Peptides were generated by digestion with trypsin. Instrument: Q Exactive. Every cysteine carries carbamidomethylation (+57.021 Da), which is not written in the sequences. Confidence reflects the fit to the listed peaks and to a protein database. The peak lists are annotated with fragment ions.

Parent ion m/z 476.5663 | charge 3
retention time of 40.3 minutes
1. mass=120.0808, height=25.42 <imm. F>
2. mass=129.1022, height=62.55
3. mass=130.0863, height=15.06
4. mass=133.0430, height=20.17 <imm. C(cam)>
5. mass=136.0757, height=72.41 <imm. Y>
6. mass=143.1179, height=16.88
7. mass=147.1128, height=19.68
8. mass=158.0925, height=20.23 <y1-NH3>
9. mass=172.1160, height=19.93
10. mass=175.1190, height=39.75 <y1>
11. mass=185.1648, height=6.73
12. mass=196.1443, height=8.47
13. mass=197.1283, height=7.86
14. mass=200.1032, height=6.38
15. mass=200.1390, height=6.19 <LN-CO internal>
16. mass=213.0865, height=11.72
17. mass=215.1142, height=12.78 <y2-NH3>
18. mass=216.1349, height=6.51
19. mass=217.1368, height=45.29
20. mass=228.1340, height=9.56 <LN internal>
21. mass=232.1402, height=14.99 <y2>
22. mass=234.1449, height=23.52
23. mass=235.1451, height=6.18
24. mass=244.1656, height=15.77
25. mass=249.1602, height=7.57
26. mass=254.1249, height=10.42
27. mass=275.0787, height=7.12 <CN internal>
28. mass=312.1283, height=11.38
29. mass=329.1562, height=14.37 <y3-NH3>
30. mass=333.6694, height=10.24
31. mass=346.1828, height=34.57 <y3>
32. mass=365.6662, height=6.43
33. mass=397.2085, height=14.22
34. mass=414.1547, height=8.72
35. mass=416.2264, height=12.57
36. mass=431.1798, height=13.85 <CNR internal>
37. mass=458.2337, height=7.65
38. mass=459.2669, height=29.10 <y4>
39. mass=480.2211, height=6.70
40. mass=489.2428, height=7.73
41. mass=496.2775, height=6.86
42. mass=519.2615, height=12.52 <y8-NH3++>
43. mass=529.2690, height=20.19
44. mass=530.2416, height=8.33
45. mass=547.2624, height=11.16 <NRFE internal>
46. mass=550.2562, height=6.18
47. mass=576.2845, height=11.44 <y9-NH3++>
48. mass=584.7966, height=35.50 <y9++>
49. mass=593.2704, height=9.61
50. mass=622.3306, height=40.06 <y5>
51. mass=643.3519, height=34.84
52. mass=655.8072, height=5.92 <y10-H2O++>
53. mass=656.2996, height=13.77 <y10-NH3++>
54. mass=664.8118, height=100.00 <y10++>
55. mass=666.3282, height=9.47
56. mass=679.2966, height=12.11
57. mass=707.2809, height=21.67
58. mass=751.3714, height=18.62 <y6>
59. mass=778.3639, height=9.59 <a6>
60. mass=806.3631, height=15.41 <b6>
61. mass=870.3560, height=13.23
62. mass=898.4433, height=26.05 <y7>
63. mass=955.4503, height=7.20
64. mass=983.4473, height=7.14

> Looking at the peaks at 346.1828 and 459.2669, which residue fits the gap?
Gap: 113.0841 | Match: leucine or isoleucine (L/I) | Residue mass: 113.0841

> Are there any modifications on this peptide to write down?
No.

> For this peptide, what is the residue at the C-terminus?
Arginine, symbol R.

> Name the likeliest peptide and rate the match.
{"VCNRFEYLNGR": "99%"}

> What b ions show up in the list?
b6.

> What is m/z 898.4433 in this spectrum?
m/z 898.4433 is labelled y7, which refers to the last 7 residues (FEYLNGR), charge 1+.